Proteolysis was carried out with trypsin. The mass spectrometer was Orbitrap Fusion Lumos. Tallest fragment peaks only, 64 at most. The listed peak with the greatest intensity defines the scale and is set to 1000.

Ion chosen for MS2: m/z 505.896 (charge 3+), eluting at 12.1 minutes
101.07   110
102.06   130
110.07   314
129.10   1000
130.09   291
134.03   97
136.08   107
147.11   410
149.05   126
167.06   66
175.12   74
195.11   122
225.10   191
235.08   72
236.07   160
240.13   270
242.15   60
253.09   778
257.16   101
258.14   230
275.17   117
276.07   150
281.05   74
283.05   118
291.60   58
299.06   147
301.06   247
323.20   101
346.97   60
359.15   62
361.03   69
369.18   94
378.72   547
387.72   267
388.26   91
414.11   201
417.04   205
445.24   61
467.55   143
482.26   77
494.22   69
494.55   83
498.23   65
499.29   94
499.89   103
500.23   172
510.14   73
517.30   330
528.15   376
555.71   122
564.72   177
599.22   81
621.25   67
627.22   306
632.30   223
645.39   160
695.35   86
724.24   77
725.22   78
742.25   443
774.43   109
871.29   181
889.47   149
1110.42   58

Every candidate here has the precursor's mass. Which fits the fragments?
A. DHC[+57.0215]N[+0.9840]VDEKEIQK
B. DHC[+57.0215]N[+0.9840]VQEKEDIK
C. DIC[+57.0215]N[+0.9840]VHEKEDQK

Option: A; peptide: DHC[+57.0215]N[+0.9840]VDEKEIQK. For the b and y ions, the match counts are 18 for A, 7 for B and 3 for C.

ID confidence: 99%
Ions assigned:
Q immonium: 101.07
E immonium: 102.06
H immonium: 110.07
y1-H2O: 129.10
y1-NH3: 130.09
y1: 147.11
a2: 225.10
b2-H2O: 235.08
IQ internal: 242.15
b2: 253.09
y2-H2O: 257.16
y2-NH3: 258.14
y2: 275.17
C[+57.0215]N[+0.9840] internal: 276.07
y5++: 323.20
y6-H2O++: 378.72
y6++: 387.72
y3: 388.26
y7++: 445.24
y11+++: 467.55
y4-H2O: 499.29
p-H2O+++: 499.89
p-NH3+++: 500.23
b4-H2O: 510.14
y4: 517.30
b4: 528.15
b9-H2O++: 555.71
b9++: 564.72
b10++: 621.25
b5: 627.22
y10++: 632.30
y5: 645.39
b6-H2O: 724.24
b6-NH3: 725.22
b6: 742.25
y6: 774.43
b7: 871.29
y7: 889.47
b9-H2O: 1110.42